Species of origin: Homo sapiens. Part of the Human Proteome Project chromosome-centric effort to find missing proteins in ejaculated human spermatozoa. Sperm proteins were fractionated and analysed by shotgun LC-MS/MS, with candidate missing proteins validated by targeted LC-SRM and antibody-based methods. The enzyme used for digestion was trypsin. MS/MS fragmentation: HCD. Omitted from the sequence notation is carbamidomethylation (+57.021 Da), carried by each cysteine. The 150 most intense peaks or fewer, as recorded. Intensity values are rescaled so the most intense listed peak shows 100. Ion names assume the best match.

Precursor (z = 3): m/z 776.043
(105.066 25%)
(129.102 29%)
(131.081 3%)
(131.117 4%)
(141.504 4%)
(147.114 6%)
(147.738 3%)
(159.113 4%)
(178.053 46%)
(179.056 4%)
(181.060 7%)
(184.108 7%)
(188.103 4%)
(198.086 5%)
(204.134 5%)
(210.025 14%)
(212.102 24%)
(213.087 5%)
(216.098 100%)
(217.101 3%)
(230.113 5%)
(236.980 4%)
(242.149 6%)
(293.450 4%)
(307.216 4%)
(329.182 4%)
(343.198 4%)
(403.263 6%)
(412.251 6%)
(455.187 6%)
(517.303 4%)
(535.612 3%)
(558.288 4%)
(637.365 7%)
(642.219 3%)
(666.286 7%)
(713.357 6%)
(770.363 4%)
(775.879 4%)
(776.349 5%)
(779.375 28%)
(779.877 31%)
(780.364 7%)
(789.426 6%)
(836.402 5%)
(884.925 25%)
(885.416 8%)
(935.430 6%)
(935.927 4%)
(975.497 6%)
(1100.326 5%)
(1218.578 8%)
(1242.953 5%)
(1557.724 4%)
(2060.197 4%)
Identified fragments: y1 +K (147.114); y2 +G (204.134); y4 +AK (403.263); y5 +N (517.303); y8 +SGQ (789.426); y9 +W (975.497); y11 +DQ (1218.578); y14 +PNQ (1557.724); y14 2+ (779.375); y15 2+ +N (836.402); y16 2+ +P (884.925); y17 2+ +T (935.430); b2 +SQ (216.098); b3 +I (329.182); b5 +QT (558.288); y1-H2O (129.102); b2-H2O (198.086); a2 (188.103); parent-NH3 3+ (770.363); PN-CO internal (184.108); PN internal (212.102); QT internal (230.113); QI internal (242.149); IQT internal (343.198); PNQD internal (455.187); PNPNQD internal (666.286); b2 isotope (217.101); y14 2+ isotope (779.877); y17 2+ isotope (935.927)
Assignment: SQIQTPNPNQDQWSGQNAKGK
ID confidence: 99%
Modified residues: none | Elemental formula: C97H152N32O35 | Calculated mass: 2325.1098 Da | Matched intensity: 65% | Source protein: Semenogelin-2 (SEMG2, Q02383) | Residues: 506-526 | Observed mass: 2325.107 Da | Stretches of unproven order: S1-Q2, P8-Q10, D11-Q12, S14-Q16, A18-K19